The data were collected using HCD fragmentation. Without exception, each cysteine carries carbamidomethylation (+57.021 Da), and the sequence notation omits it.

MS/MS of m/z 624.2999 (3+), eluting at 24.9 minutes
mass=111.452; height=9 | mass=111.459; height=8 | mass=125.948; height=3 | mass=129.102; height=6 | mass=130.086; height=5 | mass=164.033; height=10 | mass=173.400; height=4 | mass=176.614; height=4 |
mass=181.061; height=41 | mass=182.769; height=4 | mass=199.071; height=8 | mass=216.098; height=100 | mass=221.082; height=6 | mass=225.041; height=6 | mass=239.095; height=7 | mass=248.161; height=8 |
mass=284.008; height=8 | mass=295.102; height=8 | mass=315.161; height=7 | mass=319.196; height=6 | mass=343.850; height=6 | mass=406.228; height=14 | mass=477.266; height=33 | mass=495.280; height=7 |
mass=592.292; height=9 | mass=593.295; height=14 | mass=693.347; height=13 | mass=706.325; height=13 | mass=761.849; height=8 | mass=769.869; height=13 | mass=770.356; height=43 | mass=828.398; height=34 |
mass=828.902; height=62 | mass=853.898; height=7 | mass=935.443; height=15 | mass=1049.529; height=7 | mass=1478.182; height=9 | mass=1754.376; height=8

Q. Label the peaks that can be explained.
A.
- y(2), 248.161
- y(3), 319.196
- y(4), 406.228
- y(5), 477.266
- y(6), 592.292
- y(7), 693.347
- y(9), 935.443
- y(11)^2+, 593.295
- y(15)^2+, 828.398
- b(2), 216.098
- b(3), 315.161
- y(1)-H2O, 129.102
- y(1)-NH3, 130.086
- y(13)-NH3^2+, 706.325
- y(14)-H2O^2+, 769.869
- y(14)-NH3^2+, 770.356
- b(2)-NH3, 199.071
- b(16)-H2O^2+, 853.898
- y(15)^2+ 13C, 828.902

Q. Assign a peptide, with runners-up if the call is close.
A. SQVQQDHLNQTDASATK (confidence 0.99)

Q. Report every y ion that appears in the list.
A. y2, y3, y4, y5, y6, y7, y9, y11 and y15.